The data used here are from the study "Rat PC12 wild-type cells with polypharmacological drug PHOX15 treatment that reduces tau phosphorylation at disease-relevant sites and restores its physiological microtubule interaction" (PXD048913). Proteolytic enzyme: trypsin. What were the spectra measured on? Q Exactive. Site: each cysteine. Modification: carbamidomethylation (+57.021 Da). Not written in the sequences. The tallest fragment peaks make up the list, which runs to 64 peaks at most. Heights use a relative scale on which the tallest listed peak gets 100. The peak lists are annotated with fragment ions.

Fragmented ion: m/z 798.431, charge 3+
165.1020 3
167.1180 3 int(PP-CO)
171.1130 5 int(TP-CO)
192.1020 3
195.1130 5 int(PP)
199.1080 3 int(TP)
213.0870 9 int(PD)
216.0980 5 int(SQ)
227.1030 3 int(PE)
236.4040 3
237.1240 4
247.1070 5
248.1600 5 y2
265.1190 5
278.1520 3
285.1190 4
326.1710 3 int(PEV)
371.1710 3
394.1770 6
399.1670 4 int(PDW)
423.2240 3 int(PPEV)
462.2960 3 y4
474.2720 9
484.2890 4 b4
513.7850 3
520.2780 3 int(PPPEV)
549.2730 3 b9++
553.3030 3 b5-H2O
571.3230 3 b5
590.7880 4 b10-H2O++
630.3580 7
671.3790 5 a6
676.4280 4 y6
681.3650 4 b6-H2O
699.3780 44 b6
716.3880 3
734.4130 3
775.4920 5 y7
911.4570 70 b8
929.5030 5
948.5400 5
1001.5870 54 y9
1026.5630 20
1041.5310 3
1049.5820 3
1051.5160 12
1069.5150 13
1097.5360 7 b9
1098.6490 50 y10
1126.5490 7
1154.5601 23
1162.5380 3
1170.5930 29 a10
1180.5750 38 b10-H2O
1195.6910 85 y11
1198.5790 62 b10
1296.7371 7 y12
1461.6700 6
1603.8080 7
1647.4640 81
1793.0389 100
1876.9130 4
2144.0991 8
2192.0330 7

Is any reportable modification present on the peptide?
Negative.

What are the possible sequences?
{"VREVSQPDWTPPPEVTLTLTK": "99%"}

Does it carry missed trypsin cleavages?
1, located after R2.

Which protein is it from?
Protein disulfide-isomerase A4 (Pdia4, P38659), residues 162 to 182.